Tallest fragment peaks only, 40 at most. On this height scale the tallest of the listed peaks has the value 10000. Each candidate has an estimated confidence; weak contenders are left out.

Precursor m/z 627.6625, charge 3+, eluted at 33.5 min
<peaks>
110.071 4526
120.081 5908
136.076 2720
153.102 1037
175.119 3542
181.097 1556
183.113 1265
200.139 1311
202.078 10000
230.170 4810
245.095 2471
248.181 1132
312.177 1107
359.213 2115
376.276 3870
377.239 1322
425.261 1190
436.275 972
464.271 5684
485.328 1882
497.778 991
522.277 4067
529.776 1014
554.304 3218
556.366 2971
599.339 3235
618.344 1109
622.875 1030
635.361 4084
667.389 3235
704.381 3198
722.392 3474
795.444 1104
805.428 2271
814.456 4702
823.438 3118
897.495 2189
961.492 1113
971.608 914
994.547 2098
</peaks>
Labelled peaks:
175.119 y1
312.177 y2
425.261 y3
554.304 y4
667.389 y5
814.456 y6
961.492 y7
529.776 y8^2
359.213 b1
522.277 b2
635.361 b3
722.392 b4
823.438 b5
897.495 y7-CH4SO
994.547 y8-CH4SO
497.778 y8-CH4SO^2
704.381 b4-H2O
805.428 b5-H2O
795.444 a5
245.095 int PM(+15.99)
110.071 imm H
120.081 imm F
136.076 imm Y
230.170 cleaved tag
Peptide: (+229.16)-EYISTPM(+15.99)FIEIHR
ID confidence: firm, 99%
Also possible: none close
PTMs: a TMT 6/10/11-plex tag on the N-terminus and oxidation on M7
Molecular formula: C83[13C]4H134N19[15N]O24S
Matched intensity: 63%
Bonds covered: 12 of 12
Protein match: Gfo/Idh/MocA family oxidoreductase (EU348_10305, A0A411DMG7)
Observed mass: 1879.966 Da

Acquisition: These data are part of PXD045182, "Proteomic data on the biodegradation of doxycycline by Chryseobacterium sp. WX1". Sample species: Chryseobacterium sp. P567. The sample: strain: WX1; material: cells; time: 24 h; medium: doxycycline degradation medium. The enzyme used for digestion was trypsin. Measured on Orbitrap Exploris 480 (HCD).